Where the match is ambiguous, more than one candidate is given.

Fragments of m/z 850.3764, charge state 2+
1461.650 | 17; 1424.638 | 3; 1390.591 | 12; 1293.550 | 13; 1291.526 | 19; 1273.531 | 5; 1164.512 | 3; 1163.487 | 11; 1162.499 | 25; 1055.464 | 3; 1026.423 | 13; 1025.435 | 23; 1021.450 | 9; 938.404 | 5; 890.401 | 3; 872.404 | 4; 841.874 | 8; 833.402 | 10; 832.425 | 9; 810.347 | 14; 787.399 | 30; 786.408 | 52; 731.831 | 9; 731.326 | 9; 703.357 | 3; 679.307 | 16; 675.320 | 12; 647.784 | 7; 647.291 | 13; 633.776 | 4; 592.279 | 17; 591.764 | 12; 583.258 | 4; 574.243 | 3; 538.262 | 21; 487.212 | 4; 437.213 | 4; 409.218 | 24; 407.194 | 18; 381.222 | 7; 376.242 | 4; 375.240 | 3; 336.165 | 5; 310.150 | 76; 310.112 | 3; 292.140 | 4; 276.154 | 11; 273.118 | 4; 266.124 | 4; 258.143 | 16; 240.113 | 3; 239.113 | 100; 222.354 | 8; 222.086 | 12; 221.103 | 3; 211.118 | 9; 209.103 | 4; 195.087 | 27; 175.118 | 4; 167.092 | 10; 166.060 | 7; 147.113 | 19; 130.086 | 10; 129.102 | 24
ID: THAVEHSQMSGQMEK
Chance of being right: 99%
Elemental formula: C68H110N22O25S2
Intensity explained: 70%
Species: Mus musculus
Order not shown by the fragments: T1-H2
Fragment ions: 147.11 [y1+], 276.15 [y2+], 407.19 [y3+], 592.28 [y5+], 679.31 [y6+], 810.35 [y7+], 938.40 [y8+], 1025.44 [y9+], 1162.50 [y10+], 1291.53 [y11+], 1390.59 [y12+], 1461.65 [y13+], 731.33 [y13++], 239.11 [b2+], 310.15 [b3+], 409.22 [b4+], 538.26 [b5+], 675.32 [b6+], 890.40 [b8+], 1021.45 [b9+], 583.26 [b11++], 1293.55 [b12+], 647.29 [b12++], 129.10 [y1-H2O+], 130.09 [y1-NH3+], 258.14 [y2-H2O+], 1273.53 [y11-H2O+], 221.10 [b2-H2O+], 292.14 [b3-H2O+], 872.40 [b8-H2O+], 574.24 [b11-H2O++], 211.12 [a2+], 381.22 [a4+], 841.87 [precursor-NH3++], 209.10 [HA internal], 273.12 [SGQ internal], 437.21 [HAVE internal], 731.83 [y13++ isotope]

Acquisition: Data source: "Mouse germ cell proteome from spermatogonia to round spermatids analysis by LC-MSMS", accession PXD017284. The sample comes from Mus musculus. Experimental condition: material: male germ cells; time: round spermatids; fraction: fraction 1. Proteolysis was carried out with trypsin. The instrument was Q Exactive HF, and the fragmentation method was HCD.